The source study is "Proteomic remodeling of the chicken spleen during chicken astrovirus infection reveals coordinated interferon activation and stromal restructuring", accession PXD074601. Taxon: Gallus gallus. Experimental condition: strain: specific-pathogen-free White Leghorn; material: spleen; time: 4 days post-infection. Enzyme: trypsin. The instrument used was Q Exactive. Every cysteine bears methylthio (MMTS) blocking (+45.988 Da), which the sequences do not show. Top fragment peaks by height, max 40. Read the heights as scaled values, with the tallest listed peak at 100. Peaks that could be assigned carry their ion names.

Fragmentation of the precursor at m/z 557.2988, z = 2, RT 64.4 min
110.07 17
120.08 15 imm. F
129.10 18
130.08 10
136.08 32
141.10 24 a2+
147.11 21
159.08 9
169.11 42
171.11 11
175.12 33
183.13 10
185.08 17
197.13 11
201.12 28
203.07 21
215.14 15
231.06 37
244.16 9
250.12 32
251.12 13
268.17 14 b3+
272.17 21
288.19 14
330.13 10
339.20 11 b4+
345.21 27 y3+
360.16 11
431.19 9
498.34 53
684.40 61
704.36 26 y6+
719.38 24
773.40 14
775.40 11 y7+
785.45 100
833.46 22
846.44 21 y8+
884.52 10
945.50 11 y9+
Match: APVAAPFDPTK
Confidence in the match: confident
Modifications: none
Molecular formula: C52H80N12O15
Share of listed intensity explained: 18%
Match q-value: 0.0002
Precursor neutral mass: 1112.583 Da